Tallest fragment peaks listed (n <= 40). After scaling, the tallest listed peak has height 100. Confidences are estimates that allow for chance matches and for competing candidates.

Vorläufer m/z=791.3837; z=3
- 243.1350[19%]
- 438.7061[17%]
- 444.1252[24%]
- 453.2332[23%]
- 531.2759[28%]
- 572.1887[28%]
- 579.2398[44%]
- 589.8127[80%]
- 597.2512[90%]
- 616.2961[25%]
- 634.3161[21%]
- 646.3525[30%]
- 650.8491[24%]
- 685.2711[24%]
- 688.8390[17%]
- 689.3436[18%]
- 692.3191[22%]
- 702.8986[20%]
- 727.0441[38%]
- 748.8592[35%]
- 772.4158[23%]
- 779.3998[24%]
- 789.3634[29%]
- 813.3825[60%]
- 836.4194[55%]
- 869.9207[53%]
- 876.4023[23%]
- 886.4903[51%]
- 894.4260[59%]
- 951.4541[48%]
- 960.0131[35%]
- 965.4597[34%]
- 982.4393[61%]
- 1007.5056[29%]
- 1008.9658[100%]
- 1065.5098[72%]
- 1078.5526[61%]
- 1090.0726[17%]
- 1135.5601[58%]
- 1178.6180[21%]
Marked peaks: 692.3191 y12^2, 748.8592 y13^2 +I, 813.3825 y14^2 +E, 869.9207 y15^2 +L, 951.4541 y16^2 +Y, 1008.9658 y17^2 +D, 1065.5098 y18^2 +I, 243.1350 b2 +EL, 634.3161 b5 +IDY, 772.4158 y7-H2O, 453.2332 b4-H2O, 616.2961 b5-H2O
Best hit: ELIDYLEISDEDFKEDLSAK
Probability correct: 0.90
Mods: none; Calculated monoisotopic mass: 2371.1319 Da; Mass error: -1.1 ppm; Share of listed intensity explained: 33%; Backbone bonds with an ion: 7 of 19; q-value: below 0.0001

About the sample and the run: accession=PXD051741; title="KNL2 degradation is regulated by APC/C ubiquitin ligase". This one is from Arabidopsis thaliana. Sample details: extract: IgG bead affinity purification, in-gel tryptic digest. Proteolysis was carried out with trypsin. The instrument was maXis.